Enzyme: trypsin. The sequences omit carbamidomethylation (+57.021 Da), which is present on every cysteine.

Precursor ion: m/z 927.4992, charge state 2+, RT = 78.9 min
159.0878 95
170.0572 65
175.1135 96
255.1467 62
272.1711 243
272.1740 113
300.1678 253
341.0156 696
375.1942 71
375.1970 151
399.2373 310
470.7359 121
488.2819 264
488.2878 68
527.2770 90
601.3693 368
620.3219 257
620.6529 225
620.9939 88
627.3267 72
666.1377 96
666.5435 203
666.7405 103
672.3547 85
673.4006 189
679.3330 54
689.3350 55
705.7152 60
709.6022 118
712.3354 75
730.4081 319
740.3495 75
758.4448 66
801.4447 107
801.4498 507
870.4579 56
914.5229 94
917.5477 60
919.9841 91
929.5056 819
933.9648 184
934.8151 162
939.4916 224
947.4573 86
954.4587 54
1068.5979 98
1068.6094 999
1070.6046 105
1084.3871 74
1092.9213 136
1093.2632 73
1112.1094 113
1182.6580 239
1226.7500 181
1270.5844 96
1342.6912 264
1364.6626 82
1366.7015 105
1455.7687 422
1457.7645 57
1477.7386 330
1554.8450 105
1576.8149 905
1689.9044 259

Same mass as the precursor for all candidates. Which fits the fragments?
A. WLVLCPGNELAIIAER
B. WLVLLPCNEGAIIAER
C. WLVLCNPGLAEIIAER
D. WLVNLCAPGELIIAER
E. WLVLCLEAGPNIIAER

It is C, WLVLCNPGLAEIIAER. b and y ions that find a matching peak: 12 for A, 9 for B, 15 for C, 9 for D and 11 for E.

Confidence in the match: 0.99
Marked peaks: 272.1740 [a2], 300.1678 [b2], 375.1970 [y3], 399.2373 [b3], 488.2819 [y4], 601.3693 [y5], 672.3547 [b5], 730.4081 [y6], 801.4447 [y7], 914.5229 [y8], 1068.6094 [y10], 1182.6580 [y11], 1342.6912 [y12], 1366.7015 [b12], 1455.7687 [y13], 1554.8450 [y14]